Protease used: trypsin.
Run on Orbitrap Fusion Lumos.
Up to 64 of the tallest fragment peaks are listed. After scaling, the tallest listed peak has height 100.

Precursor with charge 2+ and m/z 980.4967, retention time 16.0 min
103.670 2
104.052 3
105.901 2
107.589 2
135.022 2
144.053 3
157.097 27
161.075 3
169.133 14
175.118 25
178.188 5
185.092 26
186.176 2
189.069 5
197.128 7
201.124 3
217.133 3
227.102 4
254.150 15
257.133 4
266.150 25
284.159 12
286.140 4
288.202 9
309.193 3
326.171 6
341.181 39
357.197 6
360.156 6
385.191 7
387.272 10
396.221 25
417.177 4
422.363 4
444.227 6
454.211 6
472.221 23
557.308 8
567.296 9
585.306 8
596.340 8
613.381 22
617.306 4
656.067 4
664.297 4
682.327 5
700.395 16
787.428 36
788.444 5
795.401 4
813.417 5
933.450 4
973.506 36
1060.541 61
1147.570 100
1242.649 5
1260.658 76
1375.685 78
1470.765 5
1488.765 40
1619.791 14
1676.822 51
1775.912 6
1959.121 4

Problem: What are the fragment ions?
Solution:
mz,ion
175.12,y1
288.20,y2
387.27,y3
700.40,y6
787.43,y7
973.51,y8
1060.54,y9
1147.57,y10
1260.66,y11
1375.69,y12
1488.77,y13
1619.79,y14
1676.82,y15
1775.91,y16
185.09,b2
284.16,b3
341.18,b4
472.22,b5
585.31,b6
813.42,b8
596.34,y5-NH3
1242.65,y11-H2O
1470.77,y13-H2O
266.15,b3-H2O
454.21,b5-H2O
567.30,b6-H2O
682.33,b7-H2O
795.40,b8-H2O
157.10,a2
444.23,a5
557.31,a6
161.08,int(GM-CO)
169.13,int(PV-CO)
189.07,int(GM)
197.13,int(PV)
201.12,int(LS)
227.10,int(PE)
254.15,int(PVG)
326.17,int(PEV)
360.16,int(MLD)
385.19,int(PVGM)
417.18,int(GMLD)
104.05,imm. M

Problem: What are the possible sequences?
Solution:
- SPVGMLDLSSWSSPEVLR (99%)

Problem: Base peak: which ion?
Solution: The m/z 1147.570 peak is y10, meaning the last 10 residues (SSWSSPEVLR), charge 1+.